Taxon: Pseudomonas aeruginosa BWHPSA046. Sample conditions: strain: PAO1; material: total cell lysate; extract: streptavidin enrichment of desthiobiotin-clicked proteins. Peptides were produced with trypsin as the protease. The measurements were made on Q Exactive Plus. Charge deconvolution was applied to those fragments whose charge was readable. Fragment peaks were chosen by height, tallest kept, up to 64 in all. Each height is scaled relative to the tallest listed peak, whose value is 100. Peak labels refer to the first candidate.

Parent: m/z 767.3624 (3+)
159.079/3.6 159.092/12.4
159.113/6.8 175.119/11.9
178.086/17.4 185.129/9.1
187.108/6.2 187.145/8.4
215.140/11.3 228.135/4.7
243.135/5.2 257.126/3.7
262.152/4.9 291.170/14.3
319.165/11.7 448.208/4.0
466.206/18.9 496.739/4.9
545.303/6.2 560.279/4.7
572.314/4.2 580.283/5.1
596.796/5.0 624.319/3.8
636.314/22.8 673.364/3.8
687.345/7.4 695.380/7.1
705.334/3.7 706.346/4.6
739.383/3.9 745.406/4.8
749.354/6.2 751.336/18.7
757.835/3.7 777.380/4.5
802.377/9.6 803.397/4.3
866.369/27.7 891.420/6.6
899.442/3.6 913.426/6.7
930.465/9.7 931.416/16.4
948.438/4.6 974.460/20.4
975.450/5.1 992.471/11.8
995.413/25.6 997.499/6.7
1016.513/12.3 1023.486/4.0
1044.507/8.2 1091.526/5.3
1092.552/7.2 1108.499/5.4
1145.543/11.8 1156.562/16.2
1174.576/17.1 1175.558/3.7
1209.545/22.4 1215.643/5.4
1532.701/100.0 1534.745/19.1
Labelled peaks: y1 +R (175.119), y2 +S (262.152), y4 +GM[+15.9949] (466.206), y6 +GI (636.314), y7 +N[+0.9840] (751.336), y8 +D (866.369), y9 +E (995.413), y10 +L (1108.499), y11 +T (1209.545), y13^2 +TV (705.334), b2 +VS (187.108), b6 (706.346), b7 +A (777.380), b8 +N (891.420), b9 +T (992.471), b9^2 (496.739), b11^2 +VT (596.796), y6-CH4SO (572.314), y7-CH4SO (687.345), y9-CH4SO (931.416), y11-CH4SO (1145.543), b9-H2O (974.460), b9-NH3 (975.450), b11-H2O (1174.576), b11-NH3 (1175.558), b14-NH3 (1532.701), a2 (159.113), internal TL-CO (187.145), internal TL (215.140), internal GIG (228.135), internal LE (243.135)
Ranked matches:
1. VSFDKEANTVTLEDN[+0.9840]GIGM[+15.9949]SR (confidence 99%)
PTMs: deamidation on N15 and oxidation on M19
Molecular formula: C95H154N26O38S
Calculated monoisotopic mass: 2299.0638 Da
Precursor mass error: +0.7 ppm
Intensity explained: 63%
Bonds covered: 14 of 20
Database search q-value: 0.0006
Protein match: Chaperone protein HtpG (htpG, Q9I3C5)
Protein positions: 70-90
Protein's organism: Pseudomonas aeruginosa
Observed mass: 2299.065 Da